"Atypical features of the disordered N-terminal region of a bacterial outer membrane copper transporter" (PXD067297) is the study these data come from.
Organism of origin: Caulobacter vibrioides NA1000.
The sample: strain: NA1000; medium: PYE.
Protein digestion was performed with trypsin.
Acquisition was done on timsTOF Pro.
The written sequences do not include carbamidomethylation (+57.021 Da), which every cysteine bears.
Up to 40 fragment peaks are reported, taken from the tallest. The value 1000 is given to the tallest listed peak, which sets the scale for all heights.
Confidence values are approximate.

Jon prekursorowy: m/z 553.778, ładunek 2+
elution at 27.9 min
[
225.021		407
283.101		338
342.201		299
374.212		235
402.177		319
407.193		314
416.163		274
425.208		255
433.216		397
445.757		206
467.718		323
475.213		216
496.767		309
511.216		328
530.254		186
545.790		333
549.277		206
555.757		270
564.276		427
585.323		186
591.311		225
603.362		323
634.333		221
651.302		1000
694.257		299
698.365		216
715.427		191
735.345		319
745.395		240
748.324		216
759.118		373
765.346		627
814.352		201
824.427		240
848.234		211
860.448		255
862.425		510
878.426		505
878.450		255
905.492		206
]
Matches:
* DILNSPYER: 99%
Theoretical neutral mass: 1105.5404 Da | Share of listed intensity explained: 25% | Organism: Caulobacter vibrioides | Residues the ladder does not order: D1-I2, P6-R9
Marked peaks:
651.302: y5
765.346: y6
878.426: y7
564.276: y4
342.201: b3
748.324: y6-17